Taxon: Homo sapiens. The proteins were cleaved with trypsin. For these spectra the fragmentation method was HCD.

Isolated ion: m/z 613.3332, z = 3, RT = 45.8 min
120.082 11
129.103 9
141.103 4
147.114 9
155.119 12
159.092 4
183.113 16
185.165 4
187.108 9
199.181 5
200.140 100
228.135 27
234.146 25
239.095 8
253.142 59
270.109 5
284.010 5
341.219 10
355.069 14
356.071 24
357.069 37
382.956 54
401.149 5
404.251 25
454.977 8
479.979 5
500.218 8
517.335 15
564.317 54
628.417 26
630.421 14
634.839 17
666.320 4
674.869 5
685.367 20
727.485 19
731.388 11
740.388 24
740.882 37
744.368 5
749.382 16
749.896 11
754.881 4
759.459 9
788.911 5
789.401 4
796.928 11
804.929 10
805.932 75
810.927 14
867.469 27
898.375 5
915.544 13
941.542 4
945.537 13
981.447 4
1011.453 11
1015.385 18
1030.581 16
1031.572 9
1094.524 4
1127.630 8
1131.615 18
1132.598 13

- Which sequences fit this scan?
  NILQTHGEWELLGLSK
Confidence in the match: very high

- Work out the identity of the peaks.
  200.14 [a2] | 805.93 [y14++] | 740.88 [y13-NH3++] | 228.14 [b2] | 404.25 [y4] | 234.15 [y2] | 740.39 [y13-H2O++] | 685.37 [y12++] | 1131.62 [y10] | 634.84 [y11++] | 749.38 [y13++] | 517.34 [y5] | 630.42 [y6] | 945.54 [y8] | 796.93 [y14-H2O++] | 341.22 [b3] | 147.11 [y1] | 129.10 [y1-H2O] | 759.46 [y7] | 159.09 [immonium W]

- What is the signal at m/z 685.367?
  The peak at m/z 685.367 is y12++: the last 12 residues (THGEWELLGLSK), charge 2+.

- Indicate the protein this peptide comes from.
  5-hydroxytryptamine receptor 3E (HTR3E, A5X5Y0), residues 207 to 222.

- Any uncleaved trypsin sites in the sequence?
  Zero missed sites.

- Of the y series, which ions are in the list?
  y1, y2, y4, y5, y6, y7, y8, y10, y11, y12, y13 and y14.